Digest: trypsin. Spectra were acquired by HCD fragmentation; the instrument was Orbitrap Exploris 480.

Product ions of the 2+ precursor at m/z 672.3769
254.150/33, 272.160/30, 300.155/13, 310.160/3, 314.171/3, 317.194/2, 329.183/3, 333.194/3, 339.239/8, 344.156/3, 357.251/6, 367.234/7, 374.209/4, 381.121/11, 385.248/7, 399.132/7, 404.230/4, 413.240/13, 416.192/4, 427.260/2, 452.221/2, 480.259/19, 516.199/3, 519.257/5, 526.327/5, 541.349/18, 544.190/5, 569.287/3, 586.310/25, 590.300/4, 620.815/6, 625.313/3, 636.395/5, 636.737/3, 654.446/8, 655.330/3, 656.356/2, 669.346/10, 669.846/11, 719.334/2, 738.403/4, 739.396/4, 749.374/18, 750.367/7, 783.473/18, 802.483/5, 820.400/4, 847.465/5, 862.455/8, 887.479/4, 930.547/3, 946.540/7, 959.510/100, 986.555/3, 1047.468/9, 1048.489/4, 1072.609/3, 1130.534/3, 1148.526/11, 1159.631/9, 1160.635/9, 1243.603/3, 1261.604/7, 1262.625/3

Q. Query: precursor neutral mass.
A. 1342.739 Da, from (m/z − 1.00728) × 2.

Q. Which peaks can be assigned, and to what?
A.
586.310	y4
749.374	y5
862.455	y6
959.510	y7
480.259	y7²⁺
1072.609	y8
1159.631	y9
272.160	b3
385.248	b4
569.287	y4-NH3
254.150	b3-H2O
367.234	b4-H2O
357.251	a4
374.209	internal PLY
1160.635	y9 iso1

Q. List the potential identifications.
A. LASLPLYPWQR
Confidence: very strong

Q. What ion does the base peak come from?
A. Ion y7 is the peak at m/z 959.510: the last 7 residues (PLYPWQR), charge 1+.